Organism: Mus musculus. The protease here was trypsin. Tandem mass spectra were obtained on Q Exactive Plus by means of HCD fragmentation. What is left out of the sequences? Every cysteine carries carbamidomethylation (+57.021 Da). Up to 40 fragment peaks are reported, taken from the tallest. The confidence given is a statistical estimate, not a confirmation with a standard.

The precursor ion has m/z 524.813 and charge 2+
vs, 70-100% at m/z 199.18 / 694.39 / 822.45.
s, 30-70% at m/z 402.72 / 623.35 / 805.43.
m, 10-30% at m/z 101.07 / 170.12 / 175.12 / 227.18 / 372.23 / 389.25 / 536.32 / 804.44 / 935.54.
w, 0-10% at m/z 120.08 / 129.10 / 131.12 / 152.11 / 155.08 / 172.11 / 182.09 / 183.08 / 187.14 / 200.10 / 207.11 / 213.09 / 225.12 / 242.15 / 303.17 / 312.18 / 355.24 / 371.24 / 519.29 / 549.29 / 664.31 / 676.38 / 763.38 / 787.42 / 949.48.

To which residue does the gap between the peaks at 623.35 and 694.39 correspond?
Spacing 71.04 -> alanine (A), residue mass 71.04.

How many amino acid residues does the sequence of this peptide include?
The peptide is 8 residues long.

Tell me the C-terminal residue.
Arginine (R).

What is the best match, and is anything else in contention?
LLQASFK(+86.04)R, probability 0.90

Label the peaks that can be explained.
y6 822.45
y5 694.39
a2 199.18
y4 623.35
y6-H2O²⁺ 402.72
y6-NH3 805.43
y1 175.12
b2 227.18
y3 536.32
y6-H2O 804.44
y2 389.25
imm(Q) 101.07
y7 935.54
y2-NH3 372.23
LQ internal 242.15
imm(F) 120.08
b3 355.24
QA internal 200.10
y4²⁺ 312.18
QA-CO internal 172.11
y2-H2O 371.24
y3-NH3 519.29
y5-H2O 676.38
y4-H2O²⁺ 303.17

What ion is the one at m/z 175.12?
Identity of m/z 175.12: y1 - the last residue (R), charge 1+.

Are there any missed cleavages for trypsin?
No missed cleavages.

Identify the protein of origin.
Microtubule-associated protein RP/EB family member 2 (Mapre2, Q8R001), residues 119 to 126.

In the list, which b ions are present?
b2 and b3.